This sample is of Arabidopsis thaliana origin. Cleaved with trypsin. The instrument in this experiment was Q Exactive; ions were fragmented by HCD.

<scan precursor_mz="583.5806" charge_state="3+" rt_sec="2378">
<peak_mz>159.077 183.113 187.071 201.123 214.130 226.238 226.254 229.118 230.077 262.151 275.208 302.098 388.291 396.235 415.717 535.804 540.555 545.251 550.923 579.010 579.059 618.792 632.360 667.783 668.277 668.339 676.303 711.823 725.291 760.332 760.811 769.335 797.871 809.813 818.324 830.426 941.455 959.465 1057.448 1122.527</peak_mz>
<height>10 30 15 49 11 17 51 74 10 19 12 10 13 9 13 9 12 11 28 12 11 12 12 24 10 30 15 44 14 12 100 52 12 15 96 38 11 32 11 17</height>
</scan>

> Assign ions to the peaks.
y2+ +KK 275.208 | y3+ +L 388.291 | y5+ +ED 632.360 | y8+ +ET(ph)D 1057.448 | y10++ +NY 667.783 | y11++ +D 725.291 | y12++ +A 760.811 | y13++ +D 818.324 | b2+ +LD 229.118 | y7-H3PO4+ 830.426 | y7-H3PO4++ 415.717 | y8-H3PO4+ 959.465 | y9-H3PO4+ 1122.527 | y10-H3PO4++ 618.792 | y11-H3PO4++ 676.303 | y12-H3PO4++ 711.823 | y13-H3PO4++ 769.335 | y13-NH3++ 809.813 | a2+ 201.123 | p-H3PO4+++ 550.923 | DA-CO internal 159.077 | DA internal 187.071 | DN internal 230.077 | DAD internal 302.098

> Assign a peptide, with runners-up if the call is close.
LDADNYET(ph)DEDLKK - 0.99